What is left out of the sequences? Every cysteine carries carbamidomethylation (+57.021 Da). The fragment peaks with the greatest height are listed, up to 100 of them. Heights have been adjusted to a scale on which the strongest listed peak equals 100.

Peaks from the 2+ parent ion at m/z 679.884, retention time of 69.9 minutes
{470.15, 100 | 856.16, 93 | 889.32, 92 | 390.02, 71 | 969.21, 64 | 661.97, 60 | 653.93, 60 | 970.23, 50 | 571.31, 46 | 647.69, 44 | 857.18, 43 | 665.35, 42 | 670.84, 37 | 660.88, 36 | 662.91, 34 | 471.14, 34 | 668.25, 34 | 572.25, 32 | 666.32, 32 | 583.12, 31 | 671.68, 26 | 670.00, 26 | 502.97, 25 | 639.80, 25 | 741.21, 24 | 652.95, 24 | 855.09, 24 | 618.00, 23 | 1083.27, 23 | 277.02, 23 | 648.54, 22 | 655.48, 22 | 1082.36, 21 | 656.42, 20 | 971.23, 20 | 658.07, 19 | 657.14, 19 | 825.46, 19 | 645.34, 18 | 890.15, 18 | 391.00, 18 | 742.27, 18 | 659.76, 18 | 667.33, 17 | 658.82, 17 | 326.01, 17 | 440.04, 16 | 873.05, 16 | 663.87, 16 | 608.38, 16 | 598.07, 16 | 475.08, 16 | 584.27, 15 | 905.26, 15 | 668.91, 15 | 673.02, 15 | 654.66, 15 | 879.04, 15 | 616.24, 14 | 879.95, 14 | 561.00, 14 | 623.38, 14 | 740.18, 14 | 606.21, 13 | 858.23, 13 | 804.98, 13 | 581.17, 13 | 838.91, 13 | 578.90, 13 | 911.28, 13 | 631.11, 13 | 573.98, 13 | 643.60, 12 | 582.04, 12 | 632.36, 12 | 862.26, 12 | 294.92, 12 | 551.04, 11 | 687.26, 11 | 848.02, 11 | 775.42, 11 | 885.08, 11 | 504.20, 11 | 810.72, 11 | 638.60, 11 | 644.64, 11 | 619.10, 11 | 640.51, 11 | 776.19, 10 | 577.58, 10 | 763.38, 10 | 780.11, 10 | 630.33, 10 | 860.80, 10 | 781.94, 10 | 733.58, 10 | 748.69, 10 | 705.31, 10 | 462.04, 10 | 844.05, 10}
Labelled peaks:
470.15  y4
583.12  y5
741.21  y7
856.16  y8
969.21  y9
1082.36  y10
277.02  b2
390.02  b3
502.97  b4
618.00  b5
889.32  b8
475.08  a4
670.84  precursor-H2O^2
391.00  b3 isotope
471.14  y4 isotope
584.27  y5 isotope
619.10  b5 isotope
857.18  y8 isotope
890.15  b8 isotope
970.23  y9 isotope
Interpretation: M[+15.9949]ELIDSALPLLK
Confidence: 0.99
Alternatives: none close
Modified residues: oxidation on M1
Formula: C61H107N13O19S
Theoretical neutral mass: 1357.7527 Da
Matched intensity: 36%
Bond coverage: 6 of 11

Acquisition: The protease here was trypsin. Fragmentation type: CID. MS2 resolution: low (0.5 m/z tolerance).